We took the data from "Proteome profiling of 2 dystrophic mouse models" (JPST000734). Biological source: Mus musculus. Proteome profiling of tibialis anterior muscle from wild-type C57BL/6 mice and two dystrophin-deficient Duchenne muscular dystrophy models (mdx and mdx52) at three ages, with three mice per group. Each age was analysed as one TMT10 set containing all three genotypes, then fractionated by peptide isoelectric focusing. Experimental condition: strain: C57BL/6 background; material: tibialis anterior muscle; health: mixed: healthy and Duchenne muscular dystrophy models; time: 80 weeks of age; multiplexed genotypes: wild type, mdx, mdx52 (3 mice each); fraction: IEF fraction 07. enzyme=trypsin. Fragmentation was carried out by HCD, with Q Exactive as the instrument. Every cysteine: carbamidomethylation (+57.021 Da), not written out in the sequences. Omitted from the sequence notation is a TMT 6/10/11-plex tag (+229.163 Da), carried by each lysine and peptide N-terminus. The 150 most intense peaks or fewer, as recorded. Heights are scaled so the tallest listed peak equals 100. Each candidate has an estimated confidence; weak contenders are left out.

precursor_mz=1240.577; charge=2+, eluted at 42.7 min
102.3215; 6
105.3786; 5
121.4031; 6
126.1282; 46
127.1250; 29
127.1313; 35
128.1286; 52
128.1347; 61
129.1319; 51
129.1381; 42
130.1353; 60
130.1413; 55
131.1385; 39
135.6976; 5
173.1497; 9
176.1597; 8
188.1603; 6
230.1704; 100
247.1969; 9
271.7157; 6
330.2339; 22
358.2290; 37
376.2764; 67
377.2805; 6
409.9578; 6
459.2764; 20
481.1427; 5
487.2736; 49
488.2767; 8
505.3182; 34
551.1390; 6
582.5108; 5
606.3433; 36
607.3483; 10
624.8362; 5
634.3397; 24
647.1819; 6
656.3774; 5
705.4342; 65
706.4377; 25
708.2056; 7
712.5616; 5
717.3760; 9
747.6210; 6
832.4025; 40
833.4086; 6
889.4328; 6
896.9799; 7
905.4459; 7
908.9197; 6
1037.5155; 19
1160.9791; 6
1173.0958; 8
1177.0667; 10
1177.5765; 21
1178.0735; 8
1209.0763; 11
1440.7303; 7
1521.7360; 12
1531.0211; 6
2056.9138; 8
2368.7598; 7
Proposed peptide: QEFM[Oxidation]DGM[Oxidation]TELGCDSIEK
Posterior probability: 90%
Other candidates: none close
Mods: oxidation on M4 and oxidation on M7
Formula: C97[13C]8H168N22[15N]2O38S3
Monoisotopic mass: 2479.1323 Da
Backbone bonds with an ion: 7 of 16
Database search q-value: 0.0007
Precursor neutral mass: 2479.139 Da
Explained peaks:
126.1282 reporter ion
127.1250 reporter ion
127.1313 reporter ion
128.1286 reporter ion
128.1347 reporter ion
129.1319 reporter ion
129.1381 reporter ion
130.1353 reporter ion
130.1413 reporter ion
131.1385 reporter ion
230.1704 cleaved tag
330.2339 a1
358.2290 b1
376.2764 y1
377.2805 y1 isotope
459.2764 a2
487.2736 b2
488.2767 b2 isotope
505.3182 y2
606.3433 a3
607.3483 a3 isotope
634.3397 b3
705.4342 y4
706.4377 y4 isotope
717.3760 b4-CH4SO
832.4025 b5-CH4SO
833.4086 b5-CH4SO isotope
1037.5155 y7